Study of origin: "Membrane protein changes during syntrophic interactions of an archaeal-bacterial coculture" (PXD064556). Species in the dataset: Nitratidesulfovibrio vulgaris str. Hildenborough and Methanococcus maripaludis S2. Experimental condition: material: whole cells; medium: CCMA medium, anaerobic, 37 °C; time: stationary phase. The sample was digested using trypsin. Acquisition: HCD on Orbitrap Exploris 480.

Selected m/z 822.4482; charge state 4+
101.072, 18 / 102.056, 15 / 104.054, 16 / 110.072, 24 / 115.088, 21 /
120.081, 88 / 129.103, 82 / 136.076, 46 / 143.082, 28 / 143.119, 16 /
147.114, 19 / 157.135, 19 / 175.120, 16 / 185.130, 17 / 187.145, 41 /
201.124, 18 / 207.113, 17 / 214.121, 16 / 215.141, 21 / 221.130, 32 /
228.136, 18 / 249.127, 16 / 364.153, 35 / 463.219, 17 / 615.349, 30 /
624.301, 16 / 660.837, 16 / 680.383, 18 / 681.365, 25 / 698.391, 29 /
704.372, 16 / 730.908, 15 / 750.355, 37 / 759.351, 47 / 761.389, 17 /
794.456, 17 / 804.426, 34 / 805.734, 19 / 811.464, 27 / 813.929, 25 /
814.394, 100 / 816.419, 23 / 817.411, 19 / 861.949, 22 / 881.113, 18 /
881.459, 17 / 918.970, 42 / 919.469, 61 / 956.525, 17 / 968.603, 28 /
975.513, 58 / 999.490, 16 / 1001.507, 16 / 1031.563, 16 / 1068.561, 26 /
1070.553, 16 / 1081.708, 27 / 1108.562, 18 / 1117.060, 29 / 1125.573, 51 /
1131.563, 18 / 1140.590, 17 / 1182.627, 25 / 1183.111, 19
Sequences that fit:
- TLGNQIAILINGELNDFGNQGIFKTPKNEK - 90%
Mods: none | Molecular formula: C146H236N40O46 | Error: +8.5 ppm | Explained intensity: 44% | Bonds covered: 12 of 29 | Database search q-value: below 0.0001 | Organism: Methanococcus maripaludis | Order not shown by the fragments: T1-L2, G3-A7, G12-E13, G18-T25, P26-E29
Identified fragments:
* 101.072 = imm(Q)
* 102.056 = imm(E)
* 120.081 = imm(F)
* 129.103 = y1-H2O
* 147.114 = y1
* 187.145 = a2
* 215.141 = b2
* 615.349 = y5
* 680.383 = b7-H2O
* 681.365 = b7-NH3
* 698.391 = b7
* 730.908 = y13++
* 794.456 = b8-NH3
* 804.426 = y14++
* 811.464 = b8
* 861.949 = y15++
* 918.970 = y16++
* 919.469 = y16++ iso1
* 975.513 = y17++
* 1068.561 = y19++
* 1117.060 = y20-NH3++
* 1125.573 = y20++